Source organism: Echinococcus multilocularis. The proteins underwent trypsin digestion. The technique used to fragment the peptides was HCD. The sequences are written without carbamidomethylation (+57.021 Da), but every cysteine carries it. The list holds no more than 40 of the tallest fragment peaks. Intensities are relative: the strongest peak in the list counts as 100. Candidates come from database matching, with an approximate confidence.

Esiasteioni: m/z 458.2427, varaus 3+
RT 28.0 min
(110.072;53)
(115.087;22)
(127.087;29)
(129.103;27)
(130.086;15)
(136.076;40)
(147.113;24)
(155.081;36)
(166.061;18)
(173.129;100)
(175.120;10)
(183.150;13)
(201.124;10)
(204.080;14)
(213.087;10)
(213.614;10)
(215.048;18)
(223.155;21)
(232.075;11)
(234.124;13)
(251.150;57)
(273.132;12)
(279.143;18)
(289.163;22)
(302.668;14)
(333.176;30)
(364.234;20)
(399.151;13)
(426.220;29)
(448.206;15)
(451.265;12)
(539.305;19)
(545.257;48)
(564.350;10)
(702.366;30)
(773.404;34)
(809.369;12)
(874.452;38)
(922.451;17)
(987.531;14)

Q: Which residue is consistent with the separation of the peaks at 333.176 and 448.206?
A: Delta = 115.030; match: aspartate (D) (residue mass 115.027).

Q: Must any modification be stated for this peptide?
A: No, there is none to report.

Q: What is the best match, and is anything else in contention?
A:
* SLIHLYTPDGEK 0.99

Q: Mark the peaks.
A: a2 (173.129), IH internal (251.150), immonium H (110.072), y5 (545.257), immonium Y (136.076), y3 (333.176), y1-H2O (129.103), y1 (147.113), IH-CO internal (223.155), LIH internal (364.234), y8 (922.451), y4 (448.206), y1-NH3 (130.086), PDGE internal (399.151), y5++ (273.132), y7 (809.369), b4 (451.265), b5 (564.350), b2 (201.124), PD internal (213.087)

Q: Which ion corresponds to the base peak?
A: m/z 173.129 is a2: the first 2 residues (SL), charge 1+, minus CO.

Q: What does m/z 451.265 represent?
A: m/z: 451.265 | Ion: b4 | Description: the first 4 residues (SLIH), charge 1+

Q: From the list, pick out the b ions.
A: b2, b4 and b5.